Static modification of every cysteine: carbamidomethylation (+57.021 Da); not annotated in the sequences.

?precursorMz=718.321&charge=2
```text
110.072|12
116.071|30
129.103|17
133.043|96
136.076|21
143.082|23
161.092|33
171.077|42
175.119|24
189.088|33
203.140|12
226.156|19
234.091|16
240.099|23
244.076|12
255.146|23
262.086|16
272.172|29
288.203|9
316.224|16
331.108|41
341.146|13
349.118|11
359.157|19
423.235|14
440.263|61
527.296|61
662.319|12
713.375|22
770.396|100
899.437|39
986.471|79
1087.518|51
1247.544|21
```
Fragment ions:
* 133.043 = immonium C(cam)
* 161.092 = a(2)
* 171.077 = b(2)-H2O
* 175.119 = y(1)
* 189.088 = b(2)
* 234.091 = internal TC-CO
* 244.076 = internal TC-H2O
* 255.146 = y(2)-NH3
* 262.086 = internal TC
* 272.172 = y(2)
* 331.108 = b(3)-H2O
* 349.118 = b(3)
* 423.235 = y(4)-NH3
* 440.263 = y(4)
* 527.296 = y(5)
* 713.375 = y(6)
* 770.396 = y(7)
* 899.437 = y(8)
* 986.471 = y(9)
* 1087.518 = y(10)
* 1247.544 = y(11)
Proposed sequence: STCTSEGWSPAPR
Posterior probability: 99%
Mods: only the fixed ones | Share of listed intensity explained: 78% | Cleavages seen: 10 of 12 | Neutral mass: 1434.627 Da

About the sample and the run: The sample was taken from Equus caballus. Experimental condition: material: synovial fluid; extract: ProteoMiner depleted. Proteolysis: trypsin. The peptides were measured on Q Exactive.